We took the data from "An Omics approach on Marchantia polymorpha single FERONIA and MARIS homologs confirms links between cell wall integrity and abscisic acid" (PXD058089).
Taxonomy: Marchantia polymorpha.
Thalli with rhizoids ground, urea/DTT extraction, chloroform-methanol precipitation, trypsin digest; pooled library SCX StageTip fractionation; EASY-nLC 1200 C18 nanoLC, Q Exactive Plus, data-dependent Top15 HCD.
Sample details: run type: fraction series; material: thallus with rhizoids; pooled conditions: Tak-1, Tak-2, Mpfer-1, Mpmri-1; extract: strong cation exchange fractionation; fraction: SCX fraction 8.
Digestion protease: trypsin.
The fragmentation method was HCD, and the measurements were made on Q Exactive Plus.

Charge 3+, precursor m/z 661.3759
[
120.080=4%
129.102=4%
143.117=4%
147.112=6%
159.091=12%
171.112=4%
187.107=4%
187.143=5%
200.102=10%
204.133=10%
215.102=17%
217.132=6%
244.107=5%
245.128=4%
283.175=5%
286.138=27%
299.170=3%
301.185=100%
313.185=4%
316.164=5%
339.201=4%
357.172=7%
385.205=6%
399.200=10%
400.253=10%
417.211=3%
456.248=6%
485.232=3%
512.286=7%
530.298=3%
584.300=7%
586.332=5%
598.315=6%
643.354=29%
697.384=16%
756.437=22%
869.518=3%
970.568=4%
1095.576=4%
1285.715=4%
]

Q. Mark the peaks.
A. y1 +K = 147.112; y2 +G = 204.133; y3 +P = 301.185; y4 +V = 400.253; y5 +W = 586.332; y6 +G = 643.354; y7 +I = 756.437; y8 +I = 869.518; y9 +T = 970.568; y12 +PFA = 1285.715; b2 +VD = 215.102; b3 +A = 286.138; b4 +V = 385.205; b6 +AQ = 584.300; b7 +L = 697.384; y1-H2O = 129.102; y3-H2O = 283.175; b11-H2O = 1095.576; a2 = 187.107; AV-CO internal = 143.117; AV internal = 171.112; AQ internal = 200.102; PF-CO internal = 217.132; GW internal = 244.107; PF internal = 245.128; VAQ internal = 299.170; AQL internal = 313.185; PFA internal = 316.164; QLP internal = 339.201; PFAT internal = 417.211; PFATI internal = 530.298; imm F = 120.080; imm W = 159.091

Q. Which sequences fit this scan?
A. VDAVAQLPFATIIGWVPGK - 0.99

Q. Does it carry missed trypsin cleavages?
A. None.

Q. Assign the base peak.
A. The signal at m/z 301.185 is annotated y3: the last 3 residues (PGK), charge 1+.

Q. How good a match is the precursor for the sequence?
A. The error is +1.1 ppm, given a calculated m/z of 661.3752.